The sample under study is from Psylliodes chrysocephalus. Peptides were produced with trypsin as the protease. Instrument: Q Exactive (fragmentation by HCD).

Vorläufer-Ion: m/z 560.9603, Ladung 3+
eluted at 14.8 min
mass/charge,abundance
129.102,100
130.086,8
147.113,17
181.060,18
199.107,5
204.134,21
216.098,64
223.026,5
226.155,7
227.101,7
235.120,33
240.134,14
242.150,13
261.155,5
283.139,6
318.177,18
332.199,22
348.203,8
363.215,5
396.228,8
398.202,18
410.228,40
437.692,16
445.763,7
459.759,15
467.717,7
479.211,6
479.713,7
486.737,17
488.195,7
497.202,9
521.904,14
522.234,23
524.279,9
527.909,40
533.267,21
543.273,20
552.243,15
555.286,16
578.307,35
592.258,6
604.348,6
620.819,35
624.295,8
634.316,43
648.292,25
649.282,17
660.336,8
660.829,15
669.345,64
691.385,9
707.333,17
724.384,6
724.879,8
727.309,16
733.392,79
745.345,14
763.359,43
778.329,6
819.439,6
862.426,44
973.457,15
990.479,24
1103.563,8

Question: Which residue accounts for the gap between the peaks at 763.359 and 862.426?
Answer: A residue mass of 99.068, that of valine (V), matches the observed gap of 99.067.

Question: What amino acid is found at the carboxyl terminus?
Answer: Lysine, K.

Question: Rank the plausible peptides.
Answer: SQKPHIQVETSQGNK
Confidence in the match: 99%

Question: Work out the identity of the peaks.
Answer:
147.113 y1
261.155 y2
318.177 y3
533.267 y5
634.316 y6
763.359 y7
862.426 y8
990.479 y9
1103.563 y10
620.819 y11(2+)
669.345 y12(2+)
733.392 y13(2+)
216.098 b2
578.307 b5
691.385 b6
819.439 b7
410.228 b7(2+)
459.759 b8(2+)
524.279 b9(2+)
129.102 y1-H2O
130.086 y1-NH3
745.345 y7-H2O
973.457 y9-NH3
486.737 y9-H2O(2+)
660.336 y12-H2O(2+)
660.829 y12-NH3(2+)
724.384 y13-H2O(2+)
724.879 y13-NH3(2+)
555.286 prec-NH3(3+)
226.155 internal-KP
235.120 internal-PH
242.150 internal-IQ
348.203 internal-PHI
363.215 internal-KPH

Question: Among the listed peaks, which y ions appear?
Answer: y1, y2, y3, y5, y6, y7, y8, y9, y10, y11, y12 and y13.

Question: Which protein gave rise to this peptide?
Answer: Endoplasmic reticulum chaperone BIP (PSYICH_LOCUS7878, A0A9P0CZ49), residues 125 to 139.

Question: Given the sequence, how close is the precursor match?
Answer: Error in ppm: 0.0 (calculated m/z 560.9603).